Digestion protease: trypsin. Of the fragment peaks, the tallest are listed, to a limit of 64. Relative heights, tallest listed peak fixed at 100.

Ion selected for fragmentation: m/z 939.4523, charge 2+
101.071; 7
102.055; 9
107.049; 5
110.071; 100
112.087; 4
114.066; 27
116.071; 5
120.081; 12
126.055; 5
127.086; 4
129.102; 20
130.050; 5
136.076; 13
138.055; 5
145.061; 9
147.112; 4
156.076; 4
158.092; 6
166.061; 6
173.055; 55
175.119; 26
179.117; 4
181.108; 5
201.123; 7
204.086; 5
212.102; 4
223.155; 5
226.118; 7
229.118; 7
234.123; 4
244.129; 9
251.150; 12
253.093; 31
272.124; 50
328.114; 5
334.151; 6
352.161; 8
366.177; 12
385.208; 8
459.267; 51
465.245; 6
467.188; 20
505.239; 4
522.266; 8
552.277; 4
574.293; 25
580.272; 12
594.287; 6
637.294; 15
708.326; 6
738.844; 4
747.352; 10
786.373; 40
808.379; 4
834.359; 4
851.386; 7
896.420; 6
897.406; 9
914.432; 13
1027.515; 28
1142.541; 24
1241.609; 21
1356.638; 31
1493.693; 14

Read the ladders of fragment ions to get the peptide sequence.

In neutral form, the 2+ precursor at m/z 939.4523 has a mass of 1876.890 Da.

y-ion series, C-terminus onward, starting at 19.018 (water plus a proton):
y1 175.119: +156.101 = R
y ion 459.267: +284.148 = a gap that may be Q + R (this step gives no order)
y ion 574.293: +115.026 = D
y ion 786.373: +212.080 = a gap that may be D + P (this step gives no order)
y ion 914.432: +128.059 = Q
y ion 1027.515: +113.083 = L/I
y ion 1142.541: +115.026 = D
y ion 1241.609: +99.068 = V
y ion 1356.638: +115.029 = D
y ion 1493.693: +137.055 = H
Final y -> MH+: 384.20 = an unread stretch

b ladder from the N-terminus, baseline proton = 1.007:
b ion 173.055: +172.048 = a gap that may be D + G (this step gives no order)
b ion 272.124: +99.069 = V
b ion 385.208: +113.084 = L/I
b ion 522.266: +137.058 = H
b ion 637.294: +115.028 = D
b ion 851.386: +214.092 = a gap that may be D + V (this step gives no order)

Combined: (172.048 Da)VLHDVDLQ(212.080 Da)D(284.148 Da)R. These steps give only the mass of each gap. L is written for L/I.

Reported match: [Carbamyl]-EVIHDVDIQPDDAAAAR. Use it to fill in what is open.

- [Carbamyl]-E: calculated 172.048, observed 172.048
- PD: calculated 212.080, observed 212.080
- AAAA: calculated 284.148, observed 284.148
Peptide mass: 1876.892 Da (calculated).

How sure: probable
Peak annotations: {"imm Q": 101.071, "imm E": 102.055, "imm H": 110.071, "imm R-17": 112.087, "a1": 145.061, "y1-17": 158.092, "b1": 173.055, "y1": 175.119, "internal DI-28": 201.123, "internal IH-28": 223.155, "internal QP": 226.118, "internal DI": 229.118, "a2": 244.129, "internal IH": 251.150, "internal HD": 253.093, "b2": 272.124, "internal PDD": 328.114, "internal HDV": 352.161, "internal IHD": 366.177, "b3": 385.208, "y5": 459.267, "internal VIHD": 465.245, "internal HDVD": 467.188, "b4": 522.266, "y6": 574.293, "b5": 637.294, "y14-17^2": 738.844, "y14^2": 747.352, "y8": 786.373, "b7": 851.386, "y9-18": 896.420, "y9-17": 897.406, "y9": 914.432, "y10": 1027.515, "y11": 1142.541, "y12": 1241.609, "y13": 1356.638, "y14": 1493.693}